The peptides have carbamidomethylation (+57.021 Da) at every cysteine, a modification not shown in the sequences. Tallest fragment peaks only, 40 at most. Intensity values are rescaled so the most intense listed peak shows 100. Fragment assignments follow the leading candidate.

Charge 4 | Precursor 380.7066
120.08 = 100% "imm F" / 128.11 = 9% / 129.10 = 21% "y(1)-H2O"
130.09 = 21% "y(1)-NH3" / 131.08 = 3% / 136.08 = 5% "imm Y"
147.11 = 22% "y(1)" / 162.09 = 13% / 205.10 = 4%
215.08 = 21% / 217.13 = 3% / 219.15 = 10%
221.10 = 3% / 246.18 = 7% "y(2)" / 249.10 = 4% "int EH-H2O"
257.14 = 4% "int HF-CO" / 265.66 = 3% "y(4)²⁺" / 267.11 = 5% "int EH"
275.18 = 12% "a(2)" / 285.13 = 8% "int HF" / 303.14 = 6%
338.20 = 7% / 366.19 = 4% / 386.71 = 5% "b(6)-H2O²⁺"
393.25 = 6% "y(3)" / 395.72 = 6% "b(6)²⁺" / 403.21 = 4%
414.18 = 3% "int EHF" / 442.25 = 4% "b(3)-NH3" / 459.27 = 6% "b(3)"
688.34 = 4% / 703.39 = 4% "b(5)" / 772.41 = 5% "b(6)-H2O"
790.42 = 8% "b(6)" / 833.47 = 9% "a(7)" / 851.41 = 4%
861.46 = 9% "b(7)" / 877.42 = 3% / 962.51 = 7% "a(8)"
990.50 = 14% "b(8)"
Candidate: (+26.02)-LYRPFSAEHFVK
P(correct): 85%
Error: -0.7 ppm

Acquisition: The sample was obtained from Treponema denticola ATCC 35405. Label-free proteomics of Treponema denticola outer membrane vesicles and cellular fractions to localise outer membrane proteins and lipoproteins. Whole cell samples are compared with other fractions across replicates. Recorded for this sample: strain: ATCC 35405. Proteins were proteolysed with trypsin. Mass spectrometer used: Q Exactive.